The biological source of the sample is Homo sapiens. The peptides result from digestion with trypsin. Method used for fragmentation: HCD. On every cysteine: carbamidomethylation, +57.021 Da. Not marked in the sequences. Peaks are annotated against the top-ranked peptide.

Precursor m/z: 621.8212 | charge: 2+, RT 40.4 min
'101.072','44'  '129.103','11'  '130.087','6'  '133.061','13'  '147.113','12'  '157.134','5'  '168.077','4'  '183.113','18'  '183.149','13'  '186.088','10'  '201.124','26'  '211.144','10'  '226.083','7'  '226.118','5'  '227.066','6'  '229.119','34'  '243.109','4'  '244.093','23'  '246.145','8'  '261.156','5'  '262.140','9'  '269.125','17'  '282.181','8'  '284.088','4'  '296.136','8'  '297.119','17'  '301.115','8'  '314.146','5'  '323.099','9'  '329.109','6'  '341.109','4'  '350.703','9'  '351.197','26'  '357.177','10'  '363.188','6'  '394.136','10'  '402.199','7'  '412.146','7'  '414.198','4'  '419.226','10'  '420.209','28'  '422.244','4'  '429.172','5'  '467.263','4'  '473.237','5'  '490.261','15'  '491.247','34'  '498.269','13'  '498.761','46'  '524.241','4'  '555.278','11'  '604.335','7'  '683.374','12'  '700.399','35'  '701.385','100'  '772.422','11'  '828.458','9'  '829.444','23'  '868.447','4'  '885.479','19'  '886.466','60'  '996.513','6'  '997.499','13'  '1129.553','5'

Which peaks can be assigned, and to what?
- y1+, 147.11
- y2+, 262.14
- y3+, 363.19
- y4+, 420.21
- y5+, 491.25
- y6+, 604.34
- y7+, 701.39
- y7++, 351.20
- y8+, 772.42
- y9+, 829.44
- y10+, 886.47
- y12+, 1129.55
- b2+, 229.12
- b3+, 357.18
- b4+, 414.20
- y1-H2O+, 129.10
- y1-NH3+, 130.09
- y4-H2O+, 402.20
- y5-H2O+, 473.24
- y7-H2O+, 683.37
- y10-H2O+, 868.45
- y11-H2O+, 996.51
- y11-NH3+, 997.50
- y11-H2O++, 498.76
- a2+, 201.12
- int(PL-CO), 183.15
- int(QG), 186.09
- int(PL), 211.14
- int(GAP), 226.12
- int(QGG), 243.11
- int(DQ), 244.09
- int(APL), 282.18
- int(DQG), 301.12
- int(QGGA), 314.15
- int(PLAGTN[Deamidated]), 555.28
- Q immonium, 101.07

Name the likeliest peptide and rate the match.
LDQGGAPLAGTN[Deamidated]K (99%)

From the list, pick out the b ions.
b2, b3 and b4.

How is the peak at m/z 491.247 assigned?
The identity of the m/z 491.247 peak is y5+: the last 5 residues (AGTNK), charge 1+.

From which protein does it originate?
Fructose-bisphosphate aldolase B (ALDOB, P05062), residues 109 to 121.